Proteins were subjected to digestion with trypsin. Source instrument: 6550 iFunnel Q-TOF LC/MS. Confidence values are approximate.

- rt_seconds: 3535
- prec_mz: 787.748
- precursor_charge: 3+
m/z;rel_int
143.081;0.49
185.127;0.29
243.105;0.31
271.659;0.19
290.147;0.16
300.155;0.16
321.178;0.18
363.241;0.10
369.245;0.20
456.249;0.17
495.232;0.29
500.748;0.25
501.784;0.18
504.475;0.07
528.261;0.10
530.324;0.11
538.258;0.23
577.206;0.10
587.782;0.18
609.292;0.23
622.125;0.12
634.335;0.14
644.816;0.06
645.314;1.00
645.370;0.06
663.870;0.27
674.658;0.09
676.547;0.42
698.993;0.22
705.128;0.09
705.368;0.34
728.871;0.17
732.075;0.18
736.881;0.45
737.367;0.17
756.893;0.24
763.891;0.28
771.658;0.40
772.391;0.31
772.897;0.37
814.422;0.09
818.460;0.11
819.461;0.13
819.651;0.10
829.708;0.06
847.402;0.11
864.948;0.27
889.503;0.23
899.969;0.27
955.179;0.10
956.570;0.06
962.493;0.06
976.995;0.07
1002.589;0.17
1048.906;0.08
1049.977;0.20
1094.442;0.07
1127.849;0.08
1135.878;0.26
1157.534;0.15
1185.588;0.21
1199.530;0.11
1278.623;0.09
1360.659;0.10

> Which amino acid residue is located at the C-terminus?
Lysine, K.

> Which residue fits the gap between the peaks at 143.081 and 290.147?
The step is 147.066; phenylalanine (F) has residue mass 147.068 and matches it.

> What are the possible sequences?
(carb)-VFPDKEVMLDAALALAAEISSK (probable)

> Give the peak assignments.
| m/z | ion |
|---|---|
| 143.081 | b1 |
| 290.147 | b2 |
| 300.155 | internal LDA |
| 321.178 | y3 |
| 609.292 | b10++ |
| 634.335 | y6 |
| 644.816 | b11++ |
| 705.368 | y7 |
| 736.881 | b13++ |
| 763.891 | b14-NH3++ |
| 772.391 | b14++ |
| 772.897 | b14++ isotope |
| 818.460 | y8 |
| 889.503 | y9 |
| 899.969 | b17++ |
| 1002.589 | y10 |